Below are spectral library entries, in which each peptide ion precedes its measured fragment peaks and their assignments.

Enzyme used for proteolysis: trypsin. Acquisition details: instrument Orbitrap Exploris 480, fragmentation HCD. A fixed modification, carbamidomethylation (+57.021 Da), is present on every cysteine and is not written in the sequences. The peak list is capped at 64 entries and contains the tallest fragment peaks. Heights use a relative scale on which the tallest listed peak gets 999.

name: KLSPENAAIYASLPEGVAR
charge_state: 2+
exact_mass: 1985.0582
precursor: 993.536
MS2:
1744.887 (111) = y17+;
1666.894 (185);
1658.841 (283);
1657.860 (471) = y16+;
1431.751 (137) = y14+;
1358.731 (125) = b13+;
1317.716 (218) = y13+;
1300.691 (302) = y13-NH3+;
1246.675 (406) = y12+;
1209.681 (262);
1187.609 (324);
1175.641 (377) = y11+;
1158.621 (82) = b11+;
1131.648 (86);
1096.603 (219);
1087.579 (120) = b10+;
1062.557 (739) = y10+;
1058.566 (254);
1003.520 (76);
987.529 (384);
985.026 (420) = precursor-NH3++;
984.520 (311);
967.562 (180);
930.509 (197);
929.498 (99);
924.514 (213) = b9+;
899.495 (329) = y9+;
896.521 (271) = a9+;
887.446 (353);
872.947 (168) = y17++;
839.505 (113);
833.945 (999);
829.929 (106);
829.442 (179);
828.460 (264) = y8+;
824.938 (128);
811.427 (135) = b8+;
771.367 (76);
741.424 (123) = y7+;
740.393 (123) = b7+;
700.335 (85);
683.334 (82);
628.342 (449) = y6+;
609.328 (86);
574.359 (92);
571.290 (123);
532.291 (109);
480.283 (85);
475.288 (165);
458.207 (152);
402.246 (111) = y4+;
367.198 (106);
359.137 (127);
329.219 (235) = b3+;
268.129 (100);
258.090 (122);
214.119 (113);
186.123 (256);
175.119 (108) = y1+;
171.113 (103) = VA internal;
147.113 (92);
129.102 (230);
110.450 (283);
110.394 (325)
Conf.: 99%

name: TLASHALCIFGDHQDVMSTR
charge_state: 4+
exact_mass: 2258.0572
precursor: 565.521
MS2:
1042.526 (124);
985.507 (294);
984.511 (111);
933.504 (137);
917.503 (241);
914.470 (999);
913.468 (477);
912.463 (224);
902.538 (98);
875.398 (91) = y15++;
840.378 (82);
839.891 (91) = y14++;
836.390 (92) = y7+;
803.464 (77);
799.443 (650);
798.440 (521);
797.440 (286);
783.347 (74) = y13++;
720.009 (87) = y19+++;
708.333 (105) = y6+;
682.315 (265) = y18+++;
670.387 (83);
651.372 (731);
650.370 (578);
649.365 (246);
646.785 (163) = y11++;
629.627 (112) = y16+++;
586.388 (82);
556.804 (82);
556.290 (163);
514.270 (127);
503.302 (345);
502.298 (187);
479.193 (88);
453.274 (151);
434.175 (82);
400.225 (73);
374.260 (126);
373.257 (112);
331.125 (281);
274.187 (108);
244.166 (73);
244.093 (98);
235.107 (87);
233.165 (111);
216.097 (364);
215.139 (190) = b2+;
197.128 (95) = b2-H2O+;
187.144 (725) = a2+;
187.072 (93);
185.128 (116);
175.119 (257) = y1+;
171.076 (224);
169.133 (110);
157.134 (72);
147.113 (98);
147.066 (90);
145.061 (780);
136.076 (89);
129.102 (167);
120.081 (436) = imm. F;
117.066 (158);
110.071 (133) = imm. H;
101.071 (114) = imm. Q
Conf.: 99%

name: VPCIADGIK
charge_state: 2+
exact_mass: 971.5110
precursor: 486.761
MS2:
873.448 (156) = y8+;
858.448 (130);
843.476 (19);
809.433 (15);
776.396 (298) = y7+;
759.392 (30);
757.401 (205);
756.478 (17);
729.384 (27);
727.352 (15);
714.434 (21);
713.329 (13) = b7+;
708.390 (24);
700.375 (26);
699.355 (15);
656.313 (16) = b6+;
643.401 (29);
616.366 (153) = y6+;
614.365 (46);
614.256 (17) = PCIADG internal;
613.348 (120);
572.353 (22);
557.236 (54) = PCIAD internal;
503.282 (79) = y5+;
442.206 (15);
437.808 (13);
437.228 (999) = y8++;
432.245 (21) = y4+;
403.211 (17);
388.702 (40) = y7++;
371.174 (31) = PCI internal;
357.159 (26) = b3+;
317.218 (107) = y3+;
307.178 (34);
272.169 (24);
265.120 (15);
260.198 (24) = y2+;
258.088 (86) = PC internal;
254.150 (20);
246.127 (17);
245.126 (16);
237.123 (22);
230.094 (37) = PC-CO internal;
217.137 (22);
217.081 (26);
215.139 (72);
197.128 (68) = b2+;
192.102 (16);
189.088 (17);
187.144 (123);
183.113 (16);
175.119 (25);
169.133 (80) = a2+;
157.134 (22);
147.113 (134) = y1+;
142.122 (36);
136.076 (84);
130.086 (64) = y1-NH3+;
129.102 (76) = y1-H2O+;
129.066 (40);
120.081 (22);
115.087 (14);
102.055 (23);
101.071 (44)
Conf.: 99%

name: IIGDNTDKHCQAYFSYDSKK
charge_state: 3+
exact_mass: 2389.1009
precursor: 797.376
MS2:
1533.679 (57) = y12+;
1396.620 (62) = y11+;
1200.616 (77);
1139.018 (155) = y19++;
1127.450 (41);
1108.531 (93) = y9+;
1083.949 (219);
1082.481 (999) = y18++;
1073.965 (210) = y18-NH3++;
1073.474 (111) = y18-H2O++;
1071.572 (270);
1070.566 (213);
1069.570 (62);
1053.961 (58) = y17++;
1037.497 (107) = y8+;
1029.479 (41);
1015.419 (54);
1014.939 (54) = b17++;
1009.420 (60);
996.450 (122) = y16++;
939.424 (50) = y15++;
901.862 (52);
888.901 (41) = y14++;
881.400 (46);
874.429 (152) = y7+;
831.887 (84);
831.396 (102) = y13++;
791.707 (65) = precursor-NH3+++;
788.394 (108);
787.891 (44);
780.406 (85);
779.420 (116);
770.450 (53);
767.335 (68) = y12++;
765.887 (48);
764.446 (61);
762.401 (40);
759.680 (224) = y19+++;
750.312 (56);
734.372 (283);
733.397 (178);
727.361 (117) = y6+;
721.985 (171) = y18+++;
698.812 (47) = y11++;
685.350 (286);
684.801 (84);
677.312 (60) = b12++;
669.340 (74);
667.344 (53);
572.268 (115);
570.347 (47);
554.250 (40) = KHCQ internal;
522.231 (127);
362.241 (144) = y3+;
307.141 (56);
227.175 (275) = b2+;
216.133 (87) = SK internal;
199.180 (959) = a2+;
147.113 (86) = y1+;
130.086 (45) = y1-NH3+;
129.102 (243) = y1-H2O+;
120.332 (54);
120.277 (47);
110.071 (54) = imm. H
Conf.: 99%

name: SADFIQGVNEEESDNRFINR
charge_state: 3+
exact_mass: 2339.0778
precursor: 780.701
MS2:
1319.621 (40);
1249.616 (39);
1206.547 (71);
1118.560 (71);
1093.465 (84);
1091.516 (145) = y18++;
1086.554 (40);
1047.602 (45);
1041.549 (41);
1034.002 (157) = y17++;
1017.505 (56);
960.463 (489) = y16++;
942.949 (39);
903.922 (999) = y15++;
895.411 (544) = y15-NH3++;
894.923 (114) = y15-H2O++;
889.453 (63);
886.426 (84);
839.892 (953) = y14++;
831.377 (48) = y14-NH3++;
819.460 (73) = y6+;
811.382 (131) = y13++;
802.423 (48);
775.383 (58);
772.872 (49);
772.383 (86);
771.892 (95);
771.385 (40);
763.368 (51);
762.339 (159);
761.848 (197) = y12++;
753.331 (42) = y12-NH3++;
749.378 (87);
731.383 (45);
640.309 (55) = y10++;
617.344 (136);
567.815 (86);
534.256 (75) = b5+;
516.241 (40) = b5-H2O+;
511.274 (234);
506.260 (64) = a5+;
497.279 (39);
461.740 (254);
421.172 (250) = b4+;
410.235 (52) = y6++;
393.176 (189) = a4+;
274.103 (491) = b3+;
263.103 (89) = DF internal;
242.150 (43) = IQ internal;
235.108 (109) = DF-CO internal;
233.165 (67);
215.139 (50);
201.123 (42);
187.144 (55);
175.119 (103) = y1+;
159.076 (172) = b2+;
147.113 (56);
136.076 (75);
131.081 (167) = a2+;
129.102 (71);
120.081 (153) = imm. F;
101.071 (46) = imm. Q;
100.493 (39);
100.437 (45)
Conf.: 99%